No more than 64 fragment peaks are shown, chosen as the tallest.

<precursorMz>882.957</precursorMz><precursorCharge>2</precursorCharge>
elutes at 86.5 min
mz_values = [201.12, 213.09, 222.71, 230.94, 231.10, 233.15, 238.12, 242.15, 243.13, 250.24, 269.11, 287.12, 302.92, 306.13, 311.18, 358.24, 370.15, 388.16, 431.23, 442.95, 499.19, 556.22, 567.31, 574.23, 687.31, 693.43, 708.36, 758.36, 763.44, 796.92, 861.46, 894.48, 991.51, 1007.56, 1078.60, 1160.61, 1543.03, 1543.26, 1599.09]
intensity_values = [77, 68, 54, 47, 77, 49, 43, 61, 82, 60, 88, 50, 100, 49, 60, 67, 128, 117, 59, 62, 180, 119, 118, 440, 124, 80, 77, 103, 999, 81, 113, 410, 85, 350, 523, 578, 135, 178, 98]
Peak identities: 567.31 -> y5 | 763.44 -> y7 | 894.48 -> y8 | 1007.56 -> y9 | 1078.60 -> y10 | 287.12 -> b2 | 388.16 -> b3 | 574.23 -> b5 | 687.31 -> b6 | 370.15 -> b3-H2O | 499.19 -> b4-H2O | 556.22 -> b5-H2O | 201.12 -> int(SI) | 213.09 -> int(TE-H2O) | 231.10 -> int(TE) | 242.15 -> int(GLA)
Rank 1: [Carbamyl]-GWTEGLALMPVGSIYK (90%)
Mods: carbamylation on the N-terminus | Monoisotopic mass: 1763.8916 Da | Share of listed intensity explained: 62% | Precursor neutral mass: 1763.899 Da

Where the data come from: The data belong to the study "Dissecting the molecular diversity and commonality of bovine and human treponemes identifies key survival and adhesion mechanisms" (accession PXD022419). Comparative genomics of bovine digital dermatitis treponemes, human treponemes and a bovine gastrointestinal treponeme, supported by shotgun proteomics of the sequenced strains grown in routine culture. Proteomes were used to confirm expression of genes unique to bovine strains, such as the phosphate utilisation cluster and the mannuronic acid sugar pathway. Recorded for this sample: organism: Treponema phagedenis; material: cell pellet. The protein sample was treated with trypsin for digestion. Instrument for these spectra: Q Exactive.